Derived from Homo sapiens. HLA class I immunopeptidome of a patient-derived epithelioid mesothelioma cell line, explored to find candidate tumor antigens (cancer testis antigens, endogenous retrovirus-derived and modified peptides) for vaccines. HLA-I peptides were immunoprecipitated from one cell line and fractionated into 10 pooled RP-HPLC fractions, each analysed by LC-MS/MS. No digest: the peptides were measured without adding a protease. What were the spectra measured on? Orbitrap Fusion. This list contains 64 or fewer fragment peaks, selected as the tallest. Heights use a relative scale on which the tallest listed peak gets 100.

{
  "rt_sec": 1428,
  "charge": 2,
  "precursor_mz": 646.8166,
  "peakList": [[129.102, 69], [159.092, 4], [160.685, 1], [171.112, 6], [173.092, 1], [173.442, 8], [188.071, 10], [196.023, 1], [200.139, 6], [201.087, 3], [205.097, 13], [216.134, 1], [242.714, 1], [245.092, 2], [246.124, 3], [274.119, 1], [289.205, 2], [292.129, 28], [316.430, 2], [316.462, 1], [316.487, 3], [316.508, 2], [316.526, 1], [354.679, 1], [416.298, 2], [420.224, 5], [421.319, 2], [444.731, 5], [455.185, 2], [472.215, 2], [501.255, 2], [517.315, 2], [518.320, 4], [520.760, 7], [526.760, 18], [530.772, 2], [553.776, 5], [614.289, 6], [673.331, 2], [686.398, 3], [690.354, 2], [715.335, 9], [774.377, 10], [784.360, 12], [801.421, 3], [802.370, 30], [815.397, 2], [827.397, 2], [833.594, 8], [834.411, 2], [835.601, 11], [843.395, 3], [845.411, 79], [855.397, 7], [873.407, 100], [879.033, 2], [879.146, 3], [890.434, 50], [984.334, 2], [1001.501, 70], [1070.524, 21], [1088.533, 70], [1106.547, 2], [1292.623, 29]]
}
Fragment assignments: {"b9": 873.407, "a9": 845.411, "b10": 1001.501, "b11": 1088.533, "b8": 802.370, "prec": 1292.623, "y2": 292.129, "b11-H2O": 1070.524, "y1": 205.097, "b8-H2O": 784.360, "a8": 774.377, "b7": 715.335, "b9-H2O": 855.397, "int(AK)": 200.139, "b6": 614.289, "y3": 420.224, "W immonium": 159.092, "b2": 201.087, "b4": 472.215, "b4-NH3": 455.185, "b10++": 501.255, "a2": 173.092, "y2-H2O": 274.119, "int(KS)": 216.134}
Match: AEDRAATSAKSW, 0.99
Elemental formula: C54H85N17O20
Precursor mass error: +2.3 ppm
Explained intensity: 67%
Bond coverage: 8 of 11